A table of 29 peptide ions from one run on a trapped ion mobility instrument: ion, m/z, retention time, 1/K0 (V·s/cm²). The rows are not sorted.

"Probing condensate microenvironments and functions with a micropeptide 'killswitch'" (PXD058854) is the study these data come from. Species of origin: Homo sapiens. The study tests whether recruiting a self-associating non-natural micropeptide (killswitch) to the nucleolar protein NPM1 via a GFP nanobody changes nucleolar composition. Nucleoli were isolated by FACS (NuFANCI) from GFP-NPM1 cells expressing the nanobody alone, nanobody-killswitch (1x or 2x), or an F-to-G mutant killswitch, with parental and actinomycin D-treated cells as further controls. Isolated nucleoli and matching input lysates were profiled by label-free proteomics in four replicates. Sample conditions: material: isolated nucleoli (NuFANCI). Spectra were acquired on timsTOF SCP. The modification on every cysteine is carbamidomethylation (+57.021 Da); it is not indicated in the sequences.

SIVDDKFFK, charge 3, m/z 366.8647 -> 1/K0 0.692, RT 31.7 min
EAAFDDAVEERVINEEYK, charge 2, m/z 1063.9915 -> 1/K0 1.281, RT 36.7 min
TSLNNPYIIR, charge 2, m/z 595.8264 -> 1/K0 0.895, RT 31.3 min
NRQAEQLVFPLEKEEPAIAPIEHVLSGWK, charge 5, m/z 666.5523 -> 1/K0 0.922, RT 55.7 min
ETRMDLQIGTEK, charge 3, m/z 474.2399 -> 1/K0 0.744, RT 24.9 min
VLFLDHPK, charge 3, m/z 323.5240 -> 1/K0 0.669, RT 27.7 min
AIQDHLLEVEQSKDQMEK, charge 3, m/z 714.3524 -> 1/K0 0.961, RT 29.2 min
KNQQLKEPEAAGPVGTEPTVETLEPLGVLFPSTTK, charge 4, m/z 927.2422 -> 1/K0 0.983, RT 52.2 min
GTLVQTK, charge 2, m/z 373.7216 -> 1/K0 0.715, RT 12.5 min
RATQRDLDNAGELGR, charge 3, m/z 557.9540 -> 1/K0 0.811, RT 14.8 min
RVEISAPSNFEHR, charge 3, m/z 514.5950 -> 1/K0 0.815, RT 22.4 min
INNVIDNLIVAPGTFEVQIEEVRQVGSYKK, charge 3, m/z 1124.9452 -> 1/K0 1.130, RT 57.2 min
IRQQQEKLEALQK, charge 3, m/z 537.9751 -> 1/K0 0.801, RT 15.3 min
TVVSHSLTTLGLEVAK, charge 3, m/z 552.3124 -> 1/K0 0.848, RT 38.5 min
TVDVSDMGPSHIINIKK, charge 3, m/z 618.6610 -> 1/K0 0.841, RT 33.6 min
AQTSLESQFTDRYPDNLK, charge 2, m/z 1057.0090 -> 1/K0 1.259, RT 33.6 min
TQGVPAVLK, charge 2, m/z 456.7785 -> 1/K0 0.780, RT 25.2 min
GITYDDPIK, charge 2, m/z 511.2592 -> 1/K0 0.816, RT 26.8 min
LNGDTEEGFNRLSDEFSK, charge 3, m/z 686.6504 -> 1/K0 0.840, RT 35.5 min
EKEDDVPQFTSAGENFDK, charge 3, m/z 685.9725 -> 1/K0 0.847, RT 30.2 min
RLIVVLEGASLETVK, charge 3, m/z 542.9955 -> 1/K0 0.857, RT 41.9 min
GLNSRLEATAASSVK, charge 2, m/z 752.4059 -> 1/K0 1.103, RT 23.7 min
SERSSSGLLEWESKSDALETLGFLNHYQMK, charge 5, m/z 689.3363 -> 1/K0 0.878, RT 51.0 min
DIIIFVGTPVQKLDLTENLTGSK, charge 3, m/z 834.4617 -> 1/K0 1.039, RT 56.4 min
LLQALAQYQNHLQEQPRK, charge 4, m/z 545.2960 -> 1/K0 0.817, RT 31.9 min
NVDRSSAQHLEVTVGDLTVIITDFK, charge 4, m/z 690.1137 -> 1/K0 0.941, RT 58.8 min
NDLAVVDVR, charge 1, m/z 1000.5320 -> 1/K0 1.314, RT 28.5 min
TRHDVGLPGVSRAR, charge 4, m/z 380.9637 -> 1/K0 0.734, RT 15.8 min
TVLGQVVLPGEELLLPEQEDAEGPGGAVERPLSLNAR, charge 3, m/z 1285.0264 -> 1/K0 1.173, RT 57.4 min